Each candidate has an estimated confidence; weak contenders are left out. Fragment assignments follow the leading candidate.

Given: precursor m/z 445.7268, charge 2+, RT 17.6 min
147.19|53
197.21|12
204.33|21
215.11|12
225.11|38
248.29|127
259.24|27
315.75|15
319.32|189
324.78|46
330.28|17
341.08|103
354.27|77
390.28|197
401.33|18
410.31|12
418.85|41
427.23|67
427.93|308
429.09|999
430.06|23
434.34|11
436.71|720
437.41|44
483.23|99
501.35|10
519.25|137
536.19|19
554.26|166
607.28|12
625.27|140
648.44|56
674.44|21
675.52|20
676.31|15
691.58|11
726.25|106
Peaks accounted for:
ion	m/z
y1	147.19
y2	248.29
y3	319.32
y4	390.28
y5	519.25
y6	648.44
y6^2	324.78
b2-H2O	225.11
b3-H2O	354.27
b4-H2O	483.23
b5-H2O	554.26
b6-H2O	625.27
prec-H2O^2	436.71
Match: ELEEAATK
How sure: secure, 99%
Mods: none; Precursor error: -0.3 ppm; Matched intensity: 51%; Bonds covered: 6 of 7; Organism: Butyrivibrio fibrisolvens; Observed mass: 889.439 Da

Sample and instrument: Digested with trypsin. The fragmentation method was CID. Low-resolution MS/MS; allow 0.5 m/z on fragment masses.